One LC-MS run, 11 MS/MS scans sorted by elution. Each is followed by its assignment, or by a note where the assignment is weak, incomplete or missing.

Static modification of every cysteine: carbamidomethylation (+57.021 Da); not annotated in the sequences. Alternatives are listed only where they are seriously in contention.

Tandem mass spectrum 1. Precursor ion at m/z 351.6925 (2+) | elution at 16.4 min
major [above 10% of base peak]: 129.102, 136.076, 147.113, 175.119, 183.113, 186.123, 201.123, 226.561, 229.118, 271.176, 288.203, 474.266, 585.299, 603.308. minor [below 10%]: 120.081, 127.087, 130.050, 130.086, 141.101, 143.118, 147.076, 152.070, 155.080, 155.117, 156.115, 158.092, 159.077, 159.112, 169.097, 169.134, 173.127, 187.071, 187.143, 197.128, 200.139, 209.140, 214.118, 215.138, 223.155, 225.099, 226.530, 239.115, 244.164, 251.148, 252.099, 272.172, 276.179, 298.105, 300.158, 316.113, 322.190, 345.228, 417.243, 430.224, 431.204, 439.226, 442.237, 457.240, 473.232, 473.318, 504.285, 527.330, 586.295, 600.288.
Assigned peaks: -
Peptide: unknown

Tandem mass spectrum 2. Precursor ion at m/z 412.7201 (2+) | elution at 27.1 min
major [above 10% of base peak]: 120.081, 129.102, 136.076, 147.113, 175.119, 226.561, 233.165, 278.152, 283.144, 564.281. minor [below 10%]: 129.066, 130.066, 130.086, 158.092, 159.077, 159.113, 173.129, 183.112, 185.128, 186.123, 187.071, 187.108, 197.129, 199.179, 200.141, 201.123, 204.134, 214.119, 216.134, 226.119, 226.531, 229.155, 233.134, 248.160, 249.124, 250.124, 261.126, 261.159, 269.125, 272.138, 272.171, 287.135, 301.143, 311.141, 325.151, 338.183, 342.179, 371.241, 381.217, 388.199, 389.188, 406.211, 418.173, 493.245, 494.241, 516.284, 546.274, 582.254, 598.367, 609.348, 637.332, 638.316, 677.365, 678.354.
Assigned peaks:
| m/z | ion |
|---|---|
| 147.113 | y1 |
| 278.152 | y2 |
| 406.211 | y3 |
| 493.245 | y4 |
| 564.281 | y5 |
| 677.365 | y6 |
| 261.159 | b2 |
| 129.102 | y1-H2O |
| 130.086 | y1-NH3 |
| 261.126 | y2-NH3 |
| 388.199 | y3-H2O |
| 389.188 | y3-NH3 |
| 546.274 | y5-H2O |
| 233.165 | a2 |
| 159.077 | int. AS |
| 185.128 | int. IA |
| 269.125 | int. ASQ-H2O |
| 287.135 | int. ASQ |
| 418.173 | int. ASQM |
| 120.081 | Imm-F |
Peptide: FIASQMK 95%
Monoisotopic mass: 823.4262 Da; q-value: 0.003

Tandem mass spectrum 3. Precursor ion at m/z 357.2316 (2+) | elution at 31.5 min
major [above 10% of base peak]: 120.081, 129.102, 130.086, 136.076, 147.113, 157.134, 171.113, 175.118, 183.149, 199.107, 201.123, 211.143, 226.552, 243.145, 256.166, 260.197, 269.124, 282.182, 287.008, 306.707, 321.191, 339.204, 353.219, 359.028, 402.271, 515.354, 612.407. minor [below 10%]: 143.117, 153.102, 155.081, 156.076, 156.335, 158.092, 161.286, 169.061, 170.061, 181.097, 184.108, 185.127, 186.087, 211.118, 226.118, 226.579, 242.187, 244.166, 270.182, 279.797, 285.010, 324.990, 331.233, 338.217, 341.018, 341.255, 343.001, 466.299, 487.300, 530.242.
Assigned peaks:
| m/z | ion |
|---|---|
| 147.113 | y1 |
| 260.197 | y2 |
| 331.233 | y3 |
| 402.271 | y4 |
| 515.354 | y5 |
| 612.407 | y6 |
| 306.707 | y6++ |
| 199.107 | b2 |
| 129.102 | y1-H2O |
| 130.086 | y1-NH3 |
| 242.187 | y2-H2O |
| 181.097 | b2-H2O |
| 171.113 | a2 |
| 256.166 | int. LAA |
| 282.182 | int. PLA |
| 353.219 | int. PLAA |
| 466.299 | int. PLAAI |
Peptide: TPLAAIK 95%
Monoisotopic mass: 712.4483 Da; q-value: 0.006

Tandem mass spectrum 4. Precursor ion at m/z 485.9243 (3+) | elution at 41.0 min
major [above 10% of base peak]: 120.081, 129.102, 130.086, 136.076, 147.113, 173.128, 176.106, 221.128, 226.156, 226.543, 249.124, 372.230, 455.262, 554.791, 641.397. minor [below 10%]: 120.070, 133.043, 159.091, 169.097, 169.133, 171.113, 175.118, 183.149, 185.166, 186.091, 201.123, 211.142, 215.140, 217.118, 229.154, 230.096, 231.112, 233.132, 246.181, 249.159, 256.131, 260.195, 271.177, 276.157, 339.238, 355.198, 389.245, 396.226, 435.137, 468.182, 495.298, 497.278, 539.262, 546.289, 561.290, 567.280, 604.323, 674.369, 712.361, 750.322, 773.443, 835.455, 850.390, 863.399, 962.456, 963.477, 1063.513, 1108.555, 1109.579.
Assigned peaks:
| m/z | ion |
|---|---|
| 147.113 | y1 |
| 246.181 | y2 |
| 641.397 | y6 |
| 497.278 | y10++ |
| 554.791 | y11++ |
| 604.323 | y12++ |
| 249.124 | b2 |
| 129.102 | y1-H2O |
| 130.086 | y1-NH3 |
| 229.154 | y2-NH3 |
| 231.112 | b2-H2O |
| 221.128 | a2 |
| 169.097 | int. PA |
| 173.128 | int. TV-CO |
| 201.123 | int. TV |
| 396.226 | int. PANL |
| 120.081 | Imm-F |
Peptide: FTVDGTGHPANLVK 90%
Monoisotopic mass: 1454.7518 Da; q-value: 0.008

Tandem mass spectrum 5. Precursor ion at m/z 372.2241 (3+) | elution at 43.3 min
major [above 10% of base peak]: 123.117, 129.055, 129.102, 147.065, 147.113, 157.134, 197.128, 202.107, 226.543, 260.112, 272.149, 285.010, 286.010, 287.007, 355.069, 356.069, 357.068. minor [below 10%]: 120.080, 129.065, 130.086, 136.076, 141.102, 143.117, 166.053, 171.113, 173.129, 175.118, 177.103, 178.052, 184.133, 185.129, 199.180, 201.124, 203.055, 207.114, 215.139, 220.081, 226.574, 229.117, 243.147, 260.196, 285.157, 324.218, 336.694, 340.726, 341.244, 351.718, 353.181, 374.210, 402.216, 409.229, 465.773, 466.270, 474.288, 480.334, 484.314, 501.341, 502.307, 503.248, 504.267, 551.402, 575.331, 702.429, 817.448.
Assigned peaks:
| m/z | ion |
|---|---|
| 147.113 | y1 |
| 502.307 | y4 |
| 702.429 | y6 |
| 351.718 | y6++ |
| 817.448 | y7 |
| 409.229 | y7++ |
| 465.773 | y8++ |
| 185.129 | b2 |
| 129.102 | y1-H2O |
| 130.086 | y1-NH3 |
| 243.147 | y4-NH3++ |
| 157.134 | a2 |
Peptide: ALLDSIAQRK 75%

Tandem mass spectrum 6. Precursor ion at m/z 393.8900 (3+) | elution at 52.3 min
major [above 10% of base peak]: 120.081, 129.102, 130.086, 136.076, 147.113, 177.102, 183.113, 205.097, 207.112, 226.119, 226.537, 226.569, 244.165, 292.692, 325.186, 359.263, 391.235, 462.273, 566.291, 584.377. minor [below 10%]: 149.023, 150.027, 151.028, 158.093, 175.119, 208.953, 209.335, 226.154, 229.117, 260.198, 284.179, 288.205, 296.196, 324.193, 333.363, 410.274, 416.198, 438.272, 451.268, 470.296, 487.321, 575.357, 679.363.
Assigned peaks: -
Peptide: none found

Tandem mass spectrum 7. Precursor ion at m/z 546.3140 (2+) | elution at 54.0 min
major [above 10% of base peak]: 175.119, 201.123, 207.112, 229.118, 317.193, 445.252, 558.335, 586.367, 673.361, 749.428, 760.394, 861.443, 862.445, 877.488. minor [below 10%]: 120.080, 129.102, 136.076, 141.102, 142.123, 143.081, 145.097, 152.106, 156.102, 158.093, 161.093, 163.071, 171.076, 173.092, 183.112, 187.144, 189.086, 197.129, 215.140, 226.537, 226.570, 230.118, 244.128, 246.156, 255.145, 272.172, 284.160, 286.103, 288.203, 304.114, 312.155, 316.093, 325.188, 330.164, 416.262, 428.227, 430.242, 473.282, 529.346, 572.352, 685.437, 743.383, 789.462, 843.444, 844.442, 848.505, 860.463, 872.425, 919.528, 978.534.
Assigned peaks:
| m/z | ion |
|---|---|
| 175.119 | y1 |
| 288.203 | y2 |
| 416.262 | y3 |
| 529.346 | y4 |
| 586.367 | y5 |
| 749.428 | y6 |
| 877.488 | y7 |
| 978.534 | y8 |
| 215.140 | b2 |
| 158.093 | y1-NH3 |
| 860.463 | y7-NH3 |
| 197.129 | b2-H2O |
| 325.188 | b3-H2O |
| 187.144 | a2 |
| 136.076 | Imm-Y |
Peptide: LTQYGLQLR 99%
Monoisotopic mass: 1090.6135 Da; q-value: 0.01
Probably co-isolated: TAAYIVAINR (2+), giving b2 173.092, b3 244.128, y4 473.282, y5 572.352, y6 685.437

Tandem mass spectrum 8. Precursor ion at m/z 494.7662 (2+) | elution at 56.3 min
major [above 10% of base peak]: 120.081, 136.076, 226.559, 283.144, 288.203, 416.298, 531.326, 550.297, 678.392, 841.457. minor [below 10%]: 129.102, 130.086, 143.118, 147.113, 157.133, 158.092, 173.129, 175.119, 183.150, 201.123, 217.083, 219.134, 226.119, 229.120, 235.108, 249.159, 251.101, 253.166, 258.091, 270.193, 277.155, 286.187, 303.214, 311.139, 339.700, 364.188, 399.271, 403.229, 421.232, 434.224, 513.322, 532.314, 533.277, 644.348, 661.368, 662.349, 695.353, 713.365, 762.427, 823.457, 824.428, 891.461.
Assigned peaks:
| m/z | ion |
|---|---|
| 147.113 | y1 |
| 303.214 | y2 |
| 416.298 | y3 |
| 531.326 | y4 |
| 678.392 | y5 |
| 339.700 | y5++ |
| 841.457 | y6 |
| 421.232 | y6++ |
| 311.139 | b2 |
| 129.102 | y1-H2O |
| 130.086 | y1-NH3 |
| 286.187 | y2-NH3 |
| 399.271 | y3-NH3 |
| 661.368 | y5-NH3 |
| 824.428 | y6-NH3 |
| 283.144 | a2 |
| 201.123 | int. DL-CO |
| 229.120 | int. DL |
| 270.193 | int. LR |
| 120.081 | Imm-F |
| 136.076 | Imm-Y |
Peptide: FYFDLRK 98%
Monoisotopic mass: 987.5178 Da; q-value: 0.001

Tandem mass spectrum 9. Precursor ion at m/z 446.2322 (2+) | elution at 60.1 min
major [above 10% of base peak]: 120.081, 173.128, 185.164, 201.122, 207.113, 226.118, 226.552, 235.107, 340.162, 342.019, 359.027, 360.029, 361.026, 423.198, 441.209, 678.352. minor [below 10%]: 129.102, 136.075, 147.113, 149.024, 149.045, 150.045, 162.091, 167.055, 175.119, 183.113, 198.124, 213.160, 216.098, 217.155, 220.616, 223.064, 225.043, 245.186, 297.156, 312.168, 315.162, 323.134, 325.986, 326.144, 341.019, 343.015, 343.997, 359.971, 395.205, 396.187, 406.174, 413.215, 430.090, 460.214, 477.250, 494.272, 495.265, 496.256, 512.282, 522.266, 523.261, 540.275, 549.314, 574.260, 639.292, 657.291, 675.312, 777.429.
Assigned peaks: -
Peptide: unassigned

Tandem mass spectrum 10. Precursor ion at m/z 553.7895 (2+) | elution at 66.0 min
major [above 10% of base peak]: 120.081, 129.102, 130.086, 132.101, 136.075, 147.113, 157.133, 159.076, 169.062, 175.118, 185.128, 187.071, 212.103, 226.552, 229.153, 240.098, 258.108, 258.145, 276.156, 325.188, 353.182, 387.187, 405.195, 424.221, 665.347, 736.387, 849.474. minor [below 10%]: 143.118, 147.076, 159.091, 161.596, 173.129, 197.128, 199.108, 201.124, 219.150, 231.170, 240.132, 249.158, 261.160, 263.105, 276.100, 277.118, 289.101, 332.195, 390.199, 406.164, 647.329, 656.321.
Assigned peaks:
| m/z | ion |
|---|---|
| 147.113 | y1 |
| 276.156 | y2 |
| 405.195 | y3 |
| 665.347 | y5 |
| 736.387 | y6 |
| 849.474 | y7 |
| 187.071 | b2 |
| 258.108 | b3 |
| 129.102 | y1-H2O |
| 130.086 | y1-NH3 |
| 258.145 | y2-H2O |
| 387.187 | y3-H2O |
| 169.062 | b2-H2O |
| 240.098 | b3-H2O |
| 353.182 | b4-H2O |
| 424.221 | b5-H2O |
| 159.076 | a2 |
| 157.133 | int. AI-CO |
| 185.128 | int. AI |
| 261.160 | int. LF |
| 277.118 | int. FE |
| 332.195 | int. ALF |
| 390.199 | int. LFE |
| 406.164 | int. FEE |
| 120.081 | Imm-F |
Peptide: EGAIALFEEK 99%
Monoisotopic mass: 1105.5655 Da; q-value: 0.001

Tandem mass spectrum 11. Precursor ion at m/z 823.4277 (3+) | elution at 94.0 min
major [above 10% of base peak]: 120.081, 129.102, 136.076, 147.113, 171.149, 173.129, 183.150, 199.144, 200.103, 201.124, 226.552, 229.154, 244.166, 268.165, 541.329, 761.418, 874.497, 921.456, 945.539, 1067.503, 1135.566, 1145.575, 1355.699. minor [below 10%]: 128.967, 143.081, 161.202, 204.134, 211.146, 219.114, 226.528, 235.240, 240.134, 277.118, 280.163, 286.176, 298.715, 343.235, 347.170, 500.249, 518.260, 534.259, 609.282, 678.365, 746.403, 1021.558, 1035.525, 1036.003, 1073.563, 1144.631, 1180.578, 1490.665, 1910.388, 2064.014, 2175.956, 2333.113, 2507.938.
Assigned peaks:
| m/z | ion |
|---|---|
| 147.113 | y1 |
| 204.134 | y2 |
| 609.282 | y5 |
| 921.456 | y16++ |
| 1135.566 | y20++ |
| 199.144 | b2 |
| 286.176 | b3 |
| 129.102 | y1-H2O |
| 268.165 | b3-H2O |
| 171.149 | a2 |
| 120.081 | Imm-F |
| 136.076 | Imm-Y |
Peptide: VVSILDPGVRVEEGYFVFEEGK 90%
Monoisotopic mass: 2467.2635 Da; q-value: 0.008

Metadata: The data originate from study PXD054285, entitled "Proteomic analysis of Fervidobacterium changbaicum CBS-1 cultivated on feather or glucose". The sample is from Fervidobacterium changbaicum. Proteins were proteolysed with trypsin. Measured on Orbitrap Exploris 480.